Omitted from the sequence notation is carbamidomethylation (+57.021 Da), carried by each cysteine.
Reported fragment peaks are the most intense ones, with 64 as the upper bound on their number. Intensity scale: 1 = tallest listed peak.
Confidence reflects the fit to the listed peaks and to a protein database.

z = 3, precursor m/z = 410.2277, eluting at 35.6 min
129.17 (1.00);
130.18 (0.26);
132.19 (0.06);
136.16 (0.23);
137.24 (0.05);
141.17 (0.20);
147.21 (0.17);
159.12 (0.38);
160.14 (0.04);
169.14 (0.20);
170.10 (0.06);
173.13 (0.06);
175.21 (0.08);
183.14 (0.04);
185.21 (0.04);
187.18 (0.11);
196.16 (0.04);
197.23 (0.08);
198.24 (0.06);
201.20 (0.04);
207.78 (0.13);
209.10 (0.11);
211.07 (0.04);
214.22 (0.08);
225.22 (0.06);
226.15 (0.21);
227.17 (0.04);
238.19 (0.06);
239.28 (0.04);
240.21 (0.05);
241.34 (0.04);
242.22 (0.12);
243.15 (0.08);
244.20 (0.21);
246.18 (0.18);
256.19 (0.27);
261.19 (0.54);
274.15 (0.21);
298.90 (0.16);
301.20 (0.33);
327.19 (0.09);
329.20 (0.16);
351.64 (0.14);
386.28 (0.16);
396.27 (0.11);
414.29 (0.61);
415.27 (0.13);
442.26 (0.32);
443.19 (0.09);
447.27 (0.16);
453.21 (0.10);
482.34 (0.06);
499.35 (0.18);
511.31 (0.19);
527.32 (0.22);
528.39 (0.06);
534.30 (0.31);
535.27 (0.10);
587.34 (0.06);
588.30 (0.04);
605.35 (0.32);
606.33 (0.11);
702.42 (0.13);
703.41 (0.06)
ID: IKGDLPASWNK
Confidence: almost certain
Mods: none; Intensity explained: 53%; Backbone bonds with an ion: 8 of 10; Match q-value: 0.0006; Measured neutral mass: 1227.661 Da; Stretches of unproven order: I1-K2, G3-D4
Marked peaks: 129.17 -> y1-H2O; 147.21 -> y1; 159.12 -> immonium W; 207.78 -> b4^2+; 214.22 -> a2; 225.22 -> b2-NH3; 242.22 -> b2; 244.20 -> y2-NH3; 261.19 -> y2; 351.64 -> y6^2+; 386.28 -> a4; 396.27 -> b4-H2O; 414.29 -> b4; 415.27 -> b4 M+1; 447.27 -> y3; 527.32 -> b5; 528.39 -> b5 M+1; 534.30 -> y4; 535.27 -> y4 M+1; 587.34 -> y5-H2O; 605.35 -> y5; 606.33 -> y5 M+1; 702.42 -> y6; 703.41 -> y6 M+1

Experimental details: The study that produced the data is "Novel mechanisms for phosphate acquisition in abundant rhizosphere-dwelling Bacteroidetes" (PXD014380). The sample originates from Flavobacterium sp. 316. Cultures in Minimal A medium (glucose) with 1.4 mM or 50 µM KH2PO4, harvested mid-exponential (~18 h); tryptic peptides, nanoLC reversed phase C18 (PepMap), Orbitrap Fusion, HCD with ion trap MS2, label-free quantification (MaxQuant). Experimental condition: strain: DSM2064 (UW101); treatment: phosphate deplete; dose: 50 µM KH2PO4; medium: Minimal A medium with glucose. The proteins had been digested by trypsin. Instrument: Orbitrap Fusion ETD. Low-resolution MS/MS; allow 0.5 m/z on fragment masses.